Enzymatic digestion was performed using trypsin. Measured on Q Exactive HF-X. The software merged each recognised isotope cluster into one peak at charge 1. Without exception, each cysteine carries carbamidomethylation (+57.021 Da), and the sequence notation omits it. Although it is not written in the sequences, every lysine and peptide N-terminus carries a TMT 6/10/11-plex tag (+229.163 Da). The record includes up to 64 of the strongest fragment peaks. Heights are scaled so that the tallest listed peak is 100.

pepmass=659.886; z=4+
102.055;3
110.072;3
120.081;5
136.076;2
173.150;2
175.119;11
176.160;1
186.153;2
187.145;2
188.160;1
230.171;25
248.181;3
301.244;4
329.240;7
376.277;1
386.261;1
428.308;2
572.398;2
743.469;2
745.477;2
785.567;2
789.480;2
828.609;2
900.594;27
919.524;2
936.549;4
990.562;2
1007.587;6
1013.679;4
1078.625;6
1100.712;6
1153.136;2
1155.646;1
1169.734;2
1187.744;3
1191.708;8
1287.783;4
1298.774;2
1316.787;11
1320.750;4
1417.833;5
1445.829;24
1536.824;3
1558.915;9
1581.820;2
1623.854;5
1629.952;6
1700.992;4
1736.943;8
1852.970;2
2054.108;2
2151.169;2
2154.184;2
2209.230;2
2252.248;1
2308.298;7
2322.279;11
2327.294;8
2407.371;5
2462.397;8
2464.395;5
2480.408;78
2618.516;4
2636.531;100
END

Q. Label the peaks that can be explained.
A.
175.12	y1
789.48	y4
936.55	y5
1007.59	y6
1078.63	y7
1191.71	y8
1320.75	y9
1536.82	y11
1623.85	y12
1736.94	y13
2209.23	y15
2308.30	y16
329.24	b1
428.31	b2
785.57	b3
900.59	b4
1013.68	b5
1100.71	b6
1187.74	b7
1316.79	b8
1445.83	b9
1558.92	b10
1629.95	b11
1700.99	b12
2462.40	b16
919.52	y5-NH3
990.56	y6-NH3
1169.73	b7-H2O
1298.77	b8-H2O
301.24	a1
1417.83	a9
2636.53	precursor
102.06	immonium E
120.08	immonium F
230.17	intact tag

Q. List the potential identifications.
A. {"VVKDLSSEELAAFQKER": "99%"}